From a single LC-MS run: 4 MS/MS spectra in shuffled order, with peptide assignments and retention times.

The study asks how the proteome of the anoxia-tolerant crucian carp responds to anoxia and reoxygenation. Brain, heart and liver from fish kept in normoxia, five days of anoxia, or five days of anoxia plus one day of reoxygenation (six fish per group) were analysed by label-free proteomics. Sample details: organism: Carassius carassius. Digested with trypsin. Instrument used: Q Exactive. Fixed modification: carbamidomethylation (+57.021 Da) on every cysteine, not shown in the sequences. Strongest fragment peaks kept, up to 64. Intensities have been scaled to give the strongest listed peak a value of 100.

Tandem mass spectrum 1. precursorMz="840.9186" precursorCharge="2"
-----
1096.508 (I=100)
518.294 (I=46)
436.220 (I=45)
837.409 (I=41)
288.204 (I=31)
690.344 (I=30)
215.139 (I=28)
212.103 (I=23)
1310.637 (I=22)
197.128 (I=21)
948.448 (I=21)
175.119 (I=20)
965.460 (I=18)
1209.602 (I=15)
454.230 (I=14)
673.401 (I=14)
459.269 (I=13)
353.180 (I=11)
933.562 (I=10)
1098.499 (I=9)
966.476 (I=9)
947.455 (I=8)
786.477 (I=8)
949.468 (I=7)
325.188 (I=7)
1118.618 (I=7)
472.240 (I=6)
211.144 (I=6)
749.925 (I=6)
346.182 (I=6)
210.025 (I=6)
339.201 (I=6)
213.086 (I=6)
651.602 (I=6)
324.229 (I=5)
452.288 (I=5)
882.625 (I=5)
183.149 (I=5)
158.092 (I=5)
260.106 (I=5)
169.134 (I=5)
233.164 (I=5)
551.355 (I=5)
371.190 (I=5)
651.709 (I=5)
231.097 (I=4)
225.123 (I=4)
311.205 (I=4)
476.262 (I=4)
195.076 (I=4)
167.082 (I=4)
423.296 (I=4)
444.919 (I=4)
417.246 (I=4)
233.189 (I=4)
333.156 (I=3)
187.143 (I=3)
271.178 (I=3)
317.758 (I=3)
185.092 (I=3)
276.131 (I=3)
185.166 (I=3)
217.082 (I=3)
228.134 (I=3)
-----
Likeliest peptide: EIQTLMQFGDTEIR
Confidence: 0.99
Competing matches: none found
Fragment matches:
y1-17	158.092
y1	175.119
int(TE-18)	213.086
a2	215.139
int(DT)	217.082
b2-18	225.123
int(TE)	231.097
int(MQ)	260.106
y2-17	271.178
y2	288.204
int(QFG)	333.156
int(TLM)	346.182
b3-18	353.180
b3	371.190
y3	417.246
b4-18	454.230
b4	472.240
y4	518.294
y6	690.344
y7	837.409
y8-18	947.455
y8-17	948.448
y8	965.460
y9	1096.508
y10	1209.602
y11	1310.637
RT (min): 103.4

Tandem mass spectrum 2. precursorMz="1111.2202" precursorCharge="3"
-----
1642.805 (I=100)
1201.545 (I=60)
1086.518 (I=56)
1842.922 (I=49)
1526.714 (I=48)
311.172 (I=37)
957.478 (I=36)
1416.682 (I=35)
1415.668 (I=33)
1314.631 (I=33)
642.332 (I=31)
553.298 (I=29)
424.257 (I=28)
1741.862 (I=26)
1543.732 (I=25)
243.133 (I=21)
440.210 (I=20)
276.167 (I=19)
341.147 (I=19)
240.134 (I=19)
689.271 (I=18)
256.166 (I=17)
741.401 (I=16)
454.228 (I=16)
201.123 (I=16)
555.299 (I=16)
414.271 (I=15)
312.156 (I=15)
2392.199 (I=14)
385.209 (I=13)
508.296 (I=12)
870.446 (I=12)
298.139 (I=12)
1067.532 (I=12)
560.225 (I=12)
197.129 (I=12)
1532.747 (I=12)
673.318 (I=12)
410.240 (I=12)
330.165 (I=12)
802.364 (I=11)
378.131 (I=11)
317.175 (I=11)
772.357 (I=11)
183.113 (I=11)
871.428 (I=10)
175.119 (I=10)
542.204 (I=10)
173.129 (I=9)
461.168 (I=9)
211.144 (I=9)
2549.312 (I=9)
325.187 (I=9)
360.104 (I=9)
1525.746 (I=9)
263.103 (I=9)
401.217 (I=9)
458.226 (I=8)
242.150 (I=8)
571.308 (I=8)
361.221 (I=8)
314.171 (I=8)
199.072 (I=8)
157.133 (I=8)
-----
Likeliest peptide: AAIESVVTVEDDFITVVQTIDESEVSGHSVR
Confidence: 0.99
Competing matches: none found
Fragment matches:
int(VT-28)	173.129
y1	175.119
int(VT-18)	183.113
int(VT)	201.123
int(IE)	243.133
b3	256.166
int(DF)	263.103
int(IES-18)	312.156
int(AIE)	314.171
int(IES)	330.165
int(EDD)	360.104
y3	361.221
int(DDF)	378.131
b4	385.209
b5-18	454.228
int(QTID)	458.226
b6-18	553.298
y5	555.299
b6	571.308
y6	642.332
y7	741.401
y8	870.446
y9	957.478
y10	1086.518
y11	1201.545
y12	1314.631
y13	1415.668
y13 13C	1416.682
y14-17	1526.714
y14	1543.732
y15	1642.805
y16	1741.862
y17	1842.922
RT (min): 164.4

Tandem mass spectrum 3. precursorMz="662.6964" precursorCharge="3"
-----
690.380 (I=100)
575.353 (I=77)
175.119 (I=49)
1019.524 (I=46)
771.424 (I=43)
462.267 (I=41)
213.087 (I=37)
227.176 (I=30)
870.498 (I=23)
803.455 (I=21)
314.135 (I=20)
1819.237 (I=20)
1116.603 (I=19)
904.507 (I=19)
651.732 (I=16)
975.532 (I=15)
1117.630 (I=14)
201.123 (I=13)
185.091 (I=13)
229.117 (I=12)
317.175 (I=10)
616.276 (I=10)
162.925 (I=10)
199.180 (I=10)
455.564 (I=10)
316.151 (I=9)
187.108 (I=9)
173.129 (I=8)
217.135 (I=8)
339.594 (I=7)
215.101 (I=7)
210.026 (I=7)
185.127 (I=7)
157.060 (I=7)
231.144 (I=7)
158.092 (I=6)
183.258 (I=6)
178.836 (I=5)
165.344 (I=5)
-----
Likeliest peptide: KLDVSIDVPDTLDLSSLR
Confidence: 0.99
Competing matches: none found
Fragment matches:
y1-17	158.092
int(SI-28)	173.129
y1	175.119
int(PD-28)	185.091
int(VS)	187.108
int(SI)	201.123
int(PD)	213.087
int(DV)	215.101
int(LD)	229.117
int(PDT)	314.135
int(SID)	316.151
y4	462.267
y5	575.353
y6	690.380
b7	771.424
y7	803.455
b8	870.498
y8	904.507
y9	1019.524
y10	1116.603
RT (min): 119.1

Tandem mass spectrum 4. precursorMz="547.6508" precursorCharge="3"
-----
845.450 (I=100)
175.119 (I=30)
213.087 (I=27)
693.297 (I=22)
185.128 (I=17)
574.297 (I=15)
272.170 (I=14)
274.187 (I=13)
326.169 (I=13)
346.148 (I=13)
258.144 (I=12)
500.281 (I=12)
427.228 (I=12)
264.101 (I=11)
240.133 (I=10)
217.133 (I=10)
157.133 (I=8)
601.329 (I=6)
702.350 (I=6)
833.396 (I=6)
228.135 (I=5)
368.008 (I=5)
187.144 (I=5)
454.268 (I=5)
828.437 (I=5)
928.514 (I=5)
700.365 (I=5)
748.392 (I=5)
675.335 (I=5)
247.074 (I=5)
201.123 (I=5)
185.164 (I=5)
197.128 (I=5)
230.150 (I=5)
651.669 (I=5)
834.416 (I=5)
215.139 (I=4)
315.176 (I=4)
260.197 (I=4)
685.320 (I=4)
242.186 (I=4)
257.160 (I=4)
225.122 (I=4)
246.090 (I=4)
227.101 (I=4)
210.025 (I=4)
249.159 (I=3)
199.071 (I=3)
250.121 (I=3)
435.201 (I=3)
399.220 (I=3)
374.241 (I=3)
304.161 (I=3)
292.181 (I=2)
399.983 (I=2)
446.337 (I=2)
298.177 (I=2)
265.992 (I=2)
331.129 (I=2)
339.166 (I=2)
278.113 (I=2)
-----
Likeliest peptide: ITKPDLKPFTPEVR
Confidence: 0.99
Competing matches: none found
Fragment matches:
y1	175.119
a2	187.144
b2-18	197.128
b2	215.139
y2-17	257.160
y2	274.187
int(PDL)	326.169
int(KPDL)	454.268
y4	500.281
y5	601.329
y6	748.392
y7	845.450
RT (min): 47.5